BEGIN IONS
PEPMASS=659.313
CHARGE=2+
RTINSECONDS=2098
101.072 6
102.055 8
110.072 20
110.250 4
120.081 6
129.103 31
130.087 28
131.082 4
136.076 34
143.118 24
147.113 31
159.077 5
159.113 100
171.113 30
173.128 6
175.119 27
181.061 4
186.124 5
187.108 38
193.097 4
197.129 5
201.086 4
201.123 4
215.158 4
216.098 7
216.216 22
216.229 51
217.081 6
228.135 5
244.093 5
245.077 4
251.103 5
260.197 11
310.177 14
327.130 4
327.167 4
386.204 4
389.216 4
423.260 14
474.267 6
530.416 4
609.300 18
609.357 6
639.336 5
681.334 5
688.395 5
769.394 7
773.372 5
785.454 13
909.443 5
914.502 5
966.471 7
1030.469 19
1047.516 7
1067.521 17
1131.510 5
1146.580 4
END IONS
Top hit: SVTGGM[+15.9949]C[+57.0215]SVYLK
Estimated confidence: very high, 99%
Monoisotopic mass: 1316.6105 Da | Matched intensity: 52% | Backbone bonds with an ion: 7 of 11 | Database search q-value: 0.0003 | Observed mass: 1316.611 Da
Annotated peaks: 147.113: y1 +K, 260.197: y2 +L, 423.260: y3 +Y, 609.357: y5 +SV, 769.394: y6 +C[+57.0215], 1030.469: y9 +GGM[+15.9949], 1131.510: y10 +T, 187.108: b2 +SV, 129.103: y1-H2O, 130.087: y1-NH3, 966.471: y9-CH4SO, 1067.521: y10-CH4SO, 327.167: b4-H2O, 159.113: a2, 131.082: internal-TG-CO, 159.077: internal-TG, 173.128: internal-VT-CO, 201.123: internal-VT, 216.098: internal-TGG, 136.076: imm(Y)

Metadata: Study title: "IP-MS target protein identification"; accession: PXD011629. Conditions of this sample: material: SDS-PAGE gel band of immunoprecipitate; treatment: immunoprecipitation with monoclonal antibody; extract: antibody pull-down, in-gel digest. For digestion, trypsin was used. Fragment ions were generated by HCD.